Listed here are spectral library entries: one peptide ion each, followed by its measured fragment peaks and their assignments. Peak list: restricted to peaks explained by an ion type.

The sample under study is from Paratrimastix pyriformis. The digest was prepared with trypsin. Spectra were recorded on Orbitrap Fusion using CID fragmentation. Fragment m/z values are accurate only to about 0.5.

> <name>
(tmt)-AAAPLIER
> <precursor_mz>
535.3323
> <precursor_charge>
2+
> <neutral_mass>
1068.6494
|m/z|intensidade|atribuição|
|:---|:---|:---|
|158.11|32|y1-NH3+|
|175.18|397|y1+|
|273.27|146|a1+|
|287.21|121|y2-NH3+|
|301.29|271|b1+|
|304.25|35|y2+|
|344.29|67|a2+|
|372.31|298|b2+|
|400.37|141|y3-NH3+|
|415.41|63|a3+|
|417.31|33|y3+|
|443.34|729|b3+|
|444.24|37|b3+ 13C|
|526.49|465|p-H2O++|
|610.30|54|y5-NH3+|
|627.34|359|y5+|
|653.36|941|b5+|
|654.44|70|b5+ 13C|
|698.35|233|y6+|
|738.46|103|a6+|
|766.44|684|b6+|
|767.50|43|b6+ 13C|
|769.45|553|y7+|
|867.60|67|a7+|
|895.66|999|b7+|
//
ID confidence: 99%

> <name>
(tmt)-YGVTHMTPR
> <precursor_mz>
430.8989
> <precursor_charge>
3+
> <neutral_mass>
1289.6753
|m/z|intensidade|atribuição|
|:---|:---|:---|
|175.17|102|y1+|
|272.14|82|y2+|
|321.25|730|y5++|
|371.85|310|y6++|
|373.19|440|y3+|
|374.26|67|y3+ 13C|
|385.19|251|b5-H2O++|
|394.35|681|b5++|
|422.10|402|a2+|
|424.99|920|p-H2O+++|
|459.92|171|b6++|
|504.19|999|y4+|
|505.21|213|y4+ 13C|
|510.22|78|b7++|
|549.28|330|b3+|
|550.30|72|b3+ 13C|
|632.29|185|b4-H2O+|
|641.22|162|y5+|
|642.31|65|y5+ 13C|
|650.30|658|b4+|
|651.40|159|b4+ 13C|
//
ID confidence: 99%

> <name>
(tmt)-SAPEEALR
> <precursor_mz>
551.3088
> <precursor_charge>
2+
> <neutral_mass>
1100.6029
|m/z|intensidade|atribuição|
|:---|:---|:---|
|175.20|214|y1+|
|359.31|563|y3+|
|388.25|304|b2+|
|488.22|593|y4+|
|542.48|999|p-H2O++|
|586.23|101|a4+|
|614.26|557|b4+|
|714.28|419|y6+|
|743.24|596|b5+|
|785.34|135|y7+|
|814.32|448|b6+|
|927.42|455|b7+|
//
ID confidence: 98%

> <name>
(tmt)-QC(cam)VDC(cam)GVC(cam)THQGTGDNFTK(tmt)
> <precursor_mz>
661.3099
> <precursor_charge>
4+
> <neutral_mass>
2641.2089
|m/z|intensidade|atribuição|
|:---|:---|:---|
|376.28|398|y1+|
|377.25|61|y1+ 13C|
|477.33|999|y2+|
|478.38|188|y2+ 13C|
|624.33|112|y3+|
|625.39|48|y3+ 13C|
|732.36|71|b4+|
|949.37|91|b6+|
|950.47|50|b6+ 13C|
|1010.37|440|b16++|
|1048.55|57|b7+|
//
ID confidence: 99%

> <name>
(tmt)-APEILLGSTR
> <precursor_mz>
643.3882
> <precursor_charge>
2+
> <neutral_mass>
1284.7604
|m/z|intensidade|atribuição|
|:---|:---|:---|
|273.26|124|a1+|
|301.30|340|b1+|
|403.30|60|y4-NH3+|
|420.19|45|y4+|
|499.43|33|a3+|
|527.28|218|b3+|
|612.33|67|a4+|
|628.43|33|y6-H2O+|
|634.47|192|p-H2O++|
|753.42|194|b5+|
|759.46|162|y7+|
|866.60|115|b6+|
|923.54|65|b7+|
|985.63|999|y9+|
|1010.54|32|b8+|
|1093.64|28|b9-H2O+|
//
ID confidence: 99%